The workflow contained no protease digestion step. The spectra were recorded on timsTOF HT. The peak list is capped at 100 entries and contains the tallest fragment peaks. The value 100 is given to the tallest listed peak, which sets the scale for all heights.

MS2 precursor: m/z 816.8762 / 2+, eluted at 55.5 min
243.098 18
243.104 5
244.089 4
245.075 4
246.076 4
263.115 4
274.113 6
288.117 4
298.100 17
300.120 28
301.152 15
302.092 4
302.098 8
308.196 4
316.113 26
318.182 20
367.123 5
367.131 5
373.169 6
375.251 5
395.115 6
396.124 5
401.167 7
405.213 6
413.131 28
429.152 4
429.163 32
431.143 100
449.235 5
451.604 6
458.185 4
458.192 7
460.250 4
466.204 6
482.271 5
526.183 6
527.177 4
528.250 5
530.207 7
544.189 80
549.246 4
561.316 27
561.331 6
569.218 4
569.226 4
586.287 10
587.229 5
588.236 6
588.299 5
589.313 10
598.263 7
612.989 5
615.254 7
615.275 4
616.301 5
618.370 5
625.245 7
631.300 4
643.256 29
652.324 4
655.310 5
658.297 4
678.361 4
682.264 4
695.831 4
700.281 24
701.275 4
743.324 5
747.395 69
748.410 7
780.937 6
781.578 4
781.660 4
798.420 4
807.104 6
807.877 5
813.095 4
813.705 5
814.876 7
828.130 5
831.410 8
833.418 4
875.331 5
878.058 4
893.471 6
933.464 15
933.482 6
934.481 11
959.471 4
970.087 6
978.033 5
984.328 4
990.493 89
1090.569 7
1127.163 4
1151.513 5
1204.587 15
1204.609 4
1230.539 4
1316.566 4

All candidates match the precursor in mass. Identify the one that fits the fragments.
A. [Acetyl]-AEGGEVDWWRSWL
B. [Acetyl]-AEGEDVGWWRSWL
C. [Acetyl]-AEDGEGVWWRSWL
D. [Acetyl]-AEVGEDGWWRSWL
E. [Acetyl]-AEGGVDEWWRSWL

Option B.

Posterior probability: 99%
Peak annotations: 243.098 [b2], 245.075 [internal ED], 300.120 [b3], 302.098 [internal GED], 316.113 [internal EGE], 318.182 [y2], 373.169 [internal WW], 401.167 [a4], 405.213 [y3], 429.163 [b4], 431.143 [internal EGED], 526.183 [b5-H2O], 544.189 [b5], 561.316 [y4], 586.287 [internal GWWR], 616.301 [internal WWRS], 625.245 [b6-H2O], 643.256 [b6], 658.297 [b11++], 682.264 [b7-H2O], 695.831 [y11++], 700.281 [b7], 747.395 [y5], 807.877 [p-H2O++], 933.464 [y6], 990.493 [y7], 1204.587 [y9]